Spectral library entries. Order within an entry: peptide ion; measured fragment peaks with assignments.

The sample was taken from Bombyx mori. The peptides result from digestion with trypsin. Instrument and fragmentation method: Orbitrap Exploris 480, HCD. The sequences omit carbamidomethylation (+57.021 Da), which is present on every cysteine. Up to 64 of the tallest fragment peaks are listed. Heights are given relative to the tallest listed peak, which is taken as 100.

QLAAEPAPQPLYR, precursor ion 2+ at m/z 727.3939
157.0611 | 7,
169.0972 | 4 = internal PA,
169.1339 | 3,
175.0711 | 3,
175.1193 | 10 = y1+,
185.1645 | 3,
196.1446 | 12,
197.1285 | 12,
201.0871 | 9 = internal AE,
207.1128 | 5,
214.1552 | 27 = a2+,
216.0979 | 7,
224.1393 | 10 = b2-H2O+,
225.1226 | 4 = b2-NH3+,
226.1189 | 10 = internal PQ,
228.0982 | 25,
235.1084 | 4,
242.1501 | 17 = b2+,
244.1292 | 3,
246.1084 | 11,
249.1595 | 6 = internal LY-CO,
262.0826 | 5,
268.1656 | 6,
272.1266 | 4 = internal AAE,
275.1390 | 5,
277.1537 | 4 = internal LY,
295.1774 | 8 = b3-H2O+,
296.1604 | 22 = b3-NH3+,
310.1764 | 7,
313.1881 | 15 = b3+,
339.2036 | 9 = internal QPL,
366.2162 | 7 = b4-H2O+,
367.1974 | 9 = b4-NH3+,
381.1777 | 8,
384.2269 | 6 = b4+,
387.2217 | 5 = y6++,
409.1716 | 7,
423.2643 | 5,
428.2869 | 3,
495.2567 | 10 = b5-H2O+,
531.2921 | 3 = y4-NH3+,
548.3226 | 10 = y4+,
625.3304 | 3,
648.3727 | 19,
710.2469 | 3,
718.3882 | 7 = prec-H2O++,
718.8927 | 7 = prec-H2O++ isotope,
735.4041 | 17,
773.4302 | 18 = y6+,
844.4699 | 5 = y7+,
845.4630 | 5,
846.4405 | 6,
863.4678 | 10,
924.5014 | 4 = y8-NH3+,
934.5002 | 34,
941.5217 | 100 = y8+,
1010.5266 | 3,
1011.5166 | 4,
1047.5859 | 18,
1070.5660 | 13 = y9+,
1124.6053 | 4,
1141.6003 | 16 = y10+,
1210.6418 | 5,
1212.6384 | 24 = y11+
Probability correct: 0.99

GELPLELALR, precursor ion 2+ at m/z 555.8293
120.0810 | 58,
126.0551 | 21,
129.1023 | 9,
130.0864 | 10,
136.0756 | 7,
141.0665 | 6,
143.1185 | 4,
144.0661 | 24,
144.0815 | 7,
147.1130 | 20,
159.0767 | 15 = a2+,
162.0914 | 9,
171.1126 | 4,
175.1193 | 16 = y1+,
183.1495 | 34,
187.0717 | 44 = b2+,
199.1812 | 7,
211.1445 | 17,
215.1398 | 6,
221.1288 | 5,
227.0670 | 5,
227.1185 | 23,
227.1754 | 4,
235.1086 | 4,
245.1288 | 5,
246.1814 | 14,
249.1239 | 5,
255.1131 | 42,
263.1024 | 8,
273.1235 | 24,
283.1088 | 11,
286.1398 | 9,
291.1337 | 24,
300.1556 | 5 = b3+,
301.1176 | 6,
317.2188 | 19,
318.0759 | 5,
322.1878 | 5,
340.1875 | 9 = internal ELP,
359.2422 | 7 = y3+,
362.1741 | 7,
378.1309 | 16,
406.2568 | 30 = y7++,
416.1473 | 4,
416.2893 | 12,
433.2087 | 7,
437.2173 | 4,
453.2719 | 4 = internal ELPL,
472.3246 | 19 = y4+,
477.1993 | 9,
527.3324 | 5,
531.3159 | 10,
548.2341 | 16,
601.3674 | 43 = y5+,
626.4020 | 4,
646.3716 | 4,
647.3556 | 26,
678.3827 | 15,
714.4521 | 32 = y6+,
793.4074 | 32,
811.5047 | 100 = y7+,
821.3993 | 6,
924.5862 | 5 = y8+,
940.4782 | 4
Probability correct: 0.99